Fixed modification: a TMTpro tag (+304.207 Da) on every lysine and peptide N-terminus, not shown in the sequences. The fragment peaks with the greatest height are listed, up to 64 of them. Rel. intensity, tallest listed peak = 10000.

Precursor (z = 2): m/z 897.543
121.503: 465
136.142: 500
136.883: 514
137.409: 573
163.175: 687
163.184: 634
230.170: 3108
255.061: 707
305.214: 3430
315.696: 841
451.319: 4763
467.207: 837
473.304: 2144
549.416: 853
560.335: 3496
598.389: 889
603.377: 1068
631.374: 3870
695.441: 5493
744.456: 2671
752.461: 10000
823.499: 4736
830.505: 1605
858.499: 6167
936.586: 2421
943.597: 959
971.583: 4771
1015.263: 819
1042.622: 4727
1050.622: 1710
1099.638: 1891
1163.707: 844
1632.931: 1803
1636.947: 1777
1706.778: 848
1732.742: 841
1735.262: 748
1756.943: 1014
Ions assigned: y1 +K = 451.319; y2 +F = 598.389; y3 +P = 695.441; y4 +G = 752.461; y5 +A = 823.499; y6 +L = 936.586; y7 +N = 1050.622; y8 +L = 1163.707; b2 +PA = 473.304; b3 +S = 560.335; b4 +A = 631.374; b5 +L = 744.456; b6 +N = 858.499; b7 +L = 971.583; b8 +A = 1042.622; b9 +G = 1099.638; a4 = 603.377; a6 = 830.505; tag ion = 305.214
Likeliest peptide: PASALNLAGPFK - 99%
PTMs: only the fixed ones
Chemical formula: C71[13C]14H138N16[15N]4O21
Matched intensity: 78%
Bonds covered: 10 of 11
From protein: Synaptopodin-2 (Synpo2, Q91YE8)
Species: Mus musculus
Measured neutral mass: 1793.071 Da

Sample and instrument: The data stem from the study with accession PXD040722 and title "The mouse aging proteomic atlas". The material is from Mus musculus. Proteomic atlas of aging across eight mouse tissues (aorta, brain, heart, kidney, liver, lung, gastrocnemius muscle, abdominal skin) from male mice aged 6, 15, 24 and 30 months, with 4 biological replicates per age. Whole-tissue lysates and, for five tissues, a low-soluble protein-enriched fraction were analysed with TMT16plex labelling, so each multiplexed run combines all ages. Sample conditions: strain: C57BL/6J; genotype: wild type; mixed in run: ages 6, 15, 24 and 30 months. Protein cleavage by trypsin. Analysis was carried out on Orbitrap Fusion Lumos.